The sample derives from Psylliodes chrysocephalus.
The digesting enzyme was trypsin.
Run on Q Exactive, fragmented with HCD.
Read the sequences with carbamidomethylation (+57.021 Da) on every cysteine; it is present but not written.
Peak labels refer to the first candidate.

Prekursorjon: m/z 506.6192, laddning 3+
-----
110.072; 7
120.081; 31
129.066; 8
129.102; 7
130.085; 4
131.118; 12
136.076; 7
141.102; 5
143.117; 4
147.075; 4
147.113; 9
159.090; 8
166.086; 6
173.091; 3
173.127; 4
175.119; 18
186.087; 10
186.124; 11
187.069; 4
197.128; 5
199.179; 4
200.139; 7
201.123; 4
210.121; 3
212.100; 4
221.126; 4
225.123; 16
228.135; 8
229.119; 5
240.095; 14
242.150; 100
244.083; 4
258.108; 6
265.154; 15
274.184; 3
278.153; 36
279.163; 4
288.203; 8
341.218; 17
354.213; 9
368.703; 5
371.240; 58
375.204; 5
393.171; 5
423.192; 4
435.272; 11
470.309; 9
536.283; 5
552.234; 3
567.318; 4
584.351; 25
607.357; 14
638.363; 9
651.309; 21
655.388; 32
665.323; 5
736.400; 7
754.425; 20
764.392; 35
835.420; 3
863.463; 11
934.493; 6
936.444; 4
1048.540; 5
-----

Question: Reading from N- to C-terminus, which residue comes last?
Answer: Arginine (R).

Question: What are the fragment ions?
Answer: 110.072 imm. H, 143.117 a2, 175.119 y1, 186.124 y3²⁺, 212.100 b4²⁺, 274.184 y2, 354.213 y3-NH3, 371.240 y3, 470.309 y4, 536.283 b5, 584.351 y5, 638.363 y6-NH3, 651.309 b6, 655.388 y6, 736.400 a7, 764.392 b7, 863.463 b8, 934.493 b9, 1048.540 b10

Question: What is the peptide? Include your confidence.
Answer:
1. VADHIDLVANVPVR, near certain

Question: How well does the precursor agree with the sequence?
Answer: Theoretical m/z 506.6193; mass error -0.3 ppm.

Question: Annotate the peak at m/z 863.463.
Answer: The ion b8 gives the peak at m/z 863.463; it corresponds to the first 8 residues (VADHIDLV), charge 1+.

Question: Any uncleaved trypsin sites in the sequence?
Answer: No site was missed.

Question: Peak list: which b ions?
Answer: b4, b5, b6, b7, b8, b9 and b10.